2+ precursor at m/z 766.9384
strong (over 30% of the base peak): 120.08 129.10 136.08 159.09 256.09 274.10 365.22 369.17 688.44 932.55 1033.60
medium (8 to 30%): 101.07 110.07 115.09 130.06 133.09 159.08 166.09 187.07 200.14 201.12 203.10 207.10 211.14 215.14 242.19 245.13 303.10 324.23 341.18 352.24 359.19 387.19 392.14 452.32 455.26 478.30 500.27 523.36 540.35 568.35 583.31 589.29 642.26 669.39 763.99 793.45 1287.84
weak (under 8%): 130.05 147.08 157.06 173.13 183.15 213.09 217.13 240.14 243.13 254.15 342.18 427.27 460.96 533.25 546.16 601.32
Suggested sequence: DASLLTPFPLLKAF
Probability correct: 0.99
Mods: none
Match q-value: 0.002
Peaks accounted for: 120.08 = imm. F; 1033.60 = y9; 932.55 = y8; 688.44 = y6; 369.17 = b4-H2O; 365.22 = y3; 274.10 = b3; 256.09 = b3-H2O; 568.35 = internal PFPLL; 387.19 = b4; 455.26 = internal PFPL; 211.14 = internal PL; 452.32 = internal PLLK; 187.07 = b2; 159.08 = a2; 583.31 = b6-H2O; 166.09 = y1; 324.23 = internal PLL; 242.19 = internal LK; 523.36 = internal PLLKA; 215.14 = internal LT; 500.27 = b5; 200.14 = internal KA; 359.19 = a4; 245.13 = internal PF; 201.12 = internal SL; 478.30 = y4; 601.32 = b6; 183.15 = internal PL-CO; 173.13 = internal SL-CO; 217.13 = internal PF-CO; 342.18 = internal PFP

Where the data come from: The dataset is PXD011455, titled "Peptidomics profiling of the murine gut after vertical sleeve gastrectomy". The sample derives from Mus musculus. Experimental condition: extract: 80% acetonitrile supernatant, HLB solid phase extraction, reduced and alkylated peptides. Data were acquired on peptides that had not been treated with a protease. The instrument in this experiment was Q Exactive.